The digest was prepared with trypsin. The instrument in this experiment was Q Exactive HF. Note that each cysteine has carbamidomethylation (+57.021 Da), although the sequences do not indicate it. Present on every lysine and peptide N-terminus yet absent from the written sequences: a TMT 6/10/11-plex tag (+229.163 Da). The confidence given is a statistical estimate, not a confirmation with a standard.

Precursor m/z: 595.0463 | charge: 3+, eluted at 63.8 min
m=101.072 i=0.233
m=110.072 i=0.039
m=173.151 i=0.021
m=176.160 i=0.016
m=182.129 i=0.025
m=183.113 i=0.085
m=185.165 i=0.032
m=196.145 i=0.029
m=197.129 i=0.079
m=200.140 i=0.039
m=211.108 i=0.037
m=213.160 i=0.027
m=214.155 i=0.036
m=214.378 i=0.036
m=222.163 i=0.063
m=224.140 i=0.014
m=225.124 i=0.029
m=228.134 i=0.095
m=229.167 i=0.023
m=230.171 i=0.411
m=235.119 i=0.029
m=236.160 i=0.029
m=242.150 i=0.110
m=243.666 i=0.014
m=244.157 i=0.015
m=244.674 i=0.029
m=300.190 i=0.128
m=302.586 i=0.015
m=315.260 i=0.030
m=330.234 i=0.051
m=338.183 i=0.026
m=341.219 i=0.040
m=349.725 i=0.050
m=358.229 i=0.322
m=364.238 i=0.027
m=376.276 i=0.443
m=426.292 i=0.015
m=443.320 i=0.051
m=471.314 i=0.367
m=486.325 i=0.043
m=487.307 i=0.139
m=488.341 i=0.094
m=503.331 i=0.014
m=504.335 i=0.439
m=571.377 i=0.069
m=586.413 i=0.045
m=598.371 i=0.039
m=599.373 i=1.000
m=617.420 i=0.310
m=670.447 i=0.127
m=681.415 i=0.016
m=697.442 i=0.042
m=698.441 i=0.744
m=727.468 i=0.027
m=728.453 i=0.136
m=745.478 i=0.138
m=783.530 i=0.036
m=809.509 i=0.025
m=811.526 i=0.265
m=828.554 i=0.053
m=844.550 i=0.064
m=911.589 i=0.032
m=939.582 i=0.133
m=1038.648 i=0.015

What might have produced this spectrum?
* QIQVLQVQLQK (confidence 99%)

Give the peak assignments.
y1 (376.276), y2 (504.335), y3 (617.420), y4 (745.478), y5 (844.550), b1 (358.229), b2 (471.314), b3 (599.373), b4 (698.441), b5 (811.526), b6 (939.582), b7 (1038.648), y2-H2O (486.325), y2-NH3 (487.307), y2-NH3^2+ (244.157), y4-H2O (727.468), y4-NH3 (728.453), b4-NH3 (681.415), a1 (330.234), a2 (443.320), a3 (571.377), a4 (670.447), a5 (783.530), a6 (911.589), internal VL-CO (185.165), internal QV-CO (200.140), internal VL (213.160), internal IQ-CO (214.155), internal QV (228.134), internal IQ (242.150), internal IQV (341.219), imm(Q) (101.072), tag ion (230.171)